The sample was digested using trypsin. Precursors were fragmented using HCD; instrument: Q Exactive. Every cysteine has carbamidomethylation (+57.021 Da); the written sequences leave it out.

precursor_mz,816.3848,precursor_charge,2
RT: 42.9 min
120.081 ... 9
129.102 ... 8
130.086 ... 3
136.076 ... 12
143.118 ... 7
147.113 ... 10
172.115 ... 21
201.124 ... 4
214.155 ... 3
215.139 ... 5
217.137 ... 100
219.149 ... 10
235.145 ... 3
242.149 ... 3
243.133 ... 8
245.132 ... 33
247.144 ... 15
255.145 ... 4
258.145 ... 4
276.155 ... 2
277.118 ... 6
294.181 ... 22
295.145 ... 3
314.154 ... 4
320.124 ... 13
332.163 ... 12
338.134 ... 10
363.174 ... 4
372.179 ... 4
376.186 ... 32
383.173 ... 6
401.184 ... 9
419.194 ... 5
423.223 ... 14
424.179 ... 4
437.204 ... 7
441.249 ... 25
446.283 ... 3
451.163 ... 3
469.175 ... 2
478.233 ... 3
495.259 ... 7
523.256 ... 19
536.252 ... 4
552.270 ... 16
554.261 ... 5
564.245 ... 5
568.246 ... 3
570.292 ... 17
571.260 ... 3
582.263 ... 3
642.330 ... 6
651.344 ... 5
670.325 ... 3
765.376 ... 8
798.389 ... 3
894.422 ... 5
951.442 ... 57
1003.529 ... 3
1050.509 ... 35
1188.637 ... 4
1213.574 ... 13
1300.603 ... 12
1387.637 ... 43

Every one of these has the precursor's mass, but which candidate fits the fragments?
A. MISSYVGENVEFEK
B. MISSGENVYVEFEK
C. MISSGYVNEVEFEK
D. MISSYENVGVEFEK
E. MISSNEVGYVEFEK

It's A: MISSYVGENVEFEK.

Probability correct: 99%
Fragment matches: 120.08 imm(F), 129.10 y1-18, 130.09 y1-17, 136.08 imm(Y), 147.11 y1, 201.12 int IS, 217.14 a2, 245.13 b2, 258.15 y2-18, 276.16 y2, 277.12 int EF, 314.15 b3-18, 320.12 int SSY-18, 332.16 b3, 338.13 int SSY, 376.19 int VEF, 401.18 b4-18, 419.19 b4, 423.22 y3, 437.20 int SSYV, 552.27 y4, 554.26 a5, 564.25 b5-18, 582.26 b5, 765.38 y6, 894.42 y7, 951.44 y8, 1050.51 y9, 1213.57 y10, 1300.60 y11, 1387.64 y12